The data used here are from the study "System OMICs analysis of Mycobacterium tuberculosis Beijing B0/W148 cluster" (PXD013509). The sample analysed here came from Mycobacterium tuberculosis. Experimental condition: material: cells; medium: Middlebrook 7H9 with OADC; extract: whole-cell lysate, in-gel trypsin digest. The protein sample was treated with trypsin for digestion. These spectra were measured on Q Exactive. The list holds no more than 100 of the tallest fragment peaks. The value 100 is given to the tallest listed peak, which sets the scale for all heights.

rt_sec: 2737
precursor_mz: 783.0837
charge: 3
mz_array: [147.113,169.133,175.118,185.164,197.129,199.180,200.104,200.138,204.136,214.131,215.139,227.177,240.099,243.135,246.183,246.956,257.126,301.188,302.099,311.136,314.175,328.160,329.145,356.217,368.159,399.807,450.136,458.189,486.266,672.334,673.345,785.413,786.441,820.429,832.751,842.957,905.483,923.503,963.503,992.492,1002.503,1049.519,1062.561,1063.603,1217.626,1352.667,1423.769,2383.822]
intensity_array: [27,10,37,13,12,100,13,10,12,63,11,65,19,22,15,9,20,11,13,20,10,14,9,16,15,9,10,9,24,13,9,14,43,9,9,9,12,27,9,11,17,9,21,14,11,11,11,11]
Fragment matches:
147.113,y1 +K
246.183,y2 +V
301.188,y7^2
786.441,y9 +GQ
923.503,y10 +H
1352.667,y14
227.177,b2 +LL
356.217,b3 +E
200.138,y4-NH3^2
199.180,a2
257.126,internal GQA
311.136,internal EAQ-H2O
328.160,internal AQQ
329.145,internal EAQ
Peptide: LLEAQQQLANSEVHGQAGGGLVK - highly likely, 90%
Elemental formula: C100H167N31O34 | Error: +0.0 ppm | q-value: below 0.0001 | Organism: Mycobacterium tuberculosis | Neutral mass: 2346.229 Da